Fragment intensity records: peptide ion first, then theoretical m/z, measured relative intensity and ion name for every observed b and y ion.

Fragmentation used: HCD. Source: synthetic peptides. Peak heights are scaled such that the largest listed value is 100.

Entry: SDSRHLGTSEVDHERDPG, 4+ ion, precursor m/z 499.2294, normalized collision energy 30
173.092 (I=45) = y2; 203.066 (I=9) = b2; 288.119 (I=3) = y3; 292.133 (I=35) = b5^2; 348.675 (I=30) = b6^2;
355.664 (I=53) = y6^2; 377.186 (I=17) = b7^2; 413.178 (I=15) = y7^2; 427.709 (I=8) = b8^2; 444.220 (I=32) = y4;
446.199 (I=16) = b4; 462.712 (I=22) = y8^2; 471.225 (I=13) = b9^2; 474.552 (I=7) = b13^3; 516.906 (I=4) = y14^3;
517.566 (I=3) = b14^3; 527.233 (I=14) = y9^2; 535.747 (I=34) = b10^2; 568.940 (I=4) = y15^3; 569.600 (I=6) = b15^3;
570.749 (I=27) = y10^2; 573.263 (I=43) = y5; 583.258 (I=89) = b5; 585.281 (I=10) = b11^2; 597.951 (I=64) = y16^3;
607.942 (I=37) = b16^3; 621.273 (I=30) = y11^2; 636.293 (I=30) = y17^3; 640.293 (I=2) = b17^3; 642.794 (I=36) = b12^2;
649.784 (I=100) = y12^2; 696.342 (I=5) = b6; 706.326 (I=15) = y13^2; 710.322 (I=22) = y6; 711.324 (I=9) = b13^2;
774.856 (I=3) = y14^2; 825.349 (I=21) = y7; 854.411 (I=2) = b8; 924.417 (I=7) = y8; 1053.460 (I=2) = y9;
1070.486 (I=2) = b10

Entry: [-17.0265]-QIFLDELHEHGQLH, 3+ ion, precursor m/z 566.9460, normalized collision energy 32
156.077 (I=88) = y1; 269.161 (I=16) = y2; 372.192 (I=23) = b3; 397.219 (I=2) = y3; 429.204 (I=29) = y7^2;
454.241 (I=20) = y4; 485.276 (I=3) = b4; 485.746 (I=21) = y8^2; 550.268 (I=26) = y9^2; 591.300 (I=18) = y5;
607.781 (I=100) = y10^2; 664.323 (I=95) = y11^2; 720.342 (I=16) = y6; 857.401 (I=16) = y7; 970.485 (I=3) = y8;
1214.555 (I=2) = y10

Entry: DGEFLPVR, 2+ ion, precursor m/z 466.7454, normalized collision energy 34
173.056 (I=25) = b2; 175.119 (I=35) = y1; 242.666 (I=1) = y4^2; 274.187 (I=4) = y2; 302.098 (I=38) = b3;
371.240 (I=100) = y3; 449.167 (I=6) = b4; 484.324 (I=49) = y4; 631.393 (I=74) = y5; 760.435 (I=7) = y6;
817.457 (I=1) = y7

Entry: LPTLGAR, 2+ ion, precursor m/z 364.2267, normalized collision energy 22
211.144 (I=7) = b2; 259.158 (I=1) = y5^2; 303.178 (I=9) = y3; 307.685 (I=100) = y6^2; 312.192 (I=2) = b3;
416.262 (I=9) = y4; 517.309 (I=27) = y5; 614.362 (I=18) = y6

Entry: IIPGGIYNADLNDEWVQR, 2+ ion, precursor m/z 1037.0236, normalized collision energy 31
175.119 (I=24) = y1; 227.175 (I=13) = b2; 303.178 (I=29) = y2; 402.246 (I=23) = y3; 438.271 (I=7) = b5;
551.355 (I=3) = b6; 588.325 (I=30) = y4; 717.368 (I=49) = y5; 832.395 (I=17) = y6; 923.940 (I=100) = y16^2;
946.438 (I=43) = y7; 1059.522 (I=59) = y8; 1174.549 (I=74) = y9; 1245.586 (I=50) = y10; 1359.629 (I=56) = y11;
1522.692 (I=67) = y12; 1635.776 (I=4) = y13; 1692.798 (I=7) = y14; 1749.819 (I=10) = y15; 1846.872 (I=16) = y16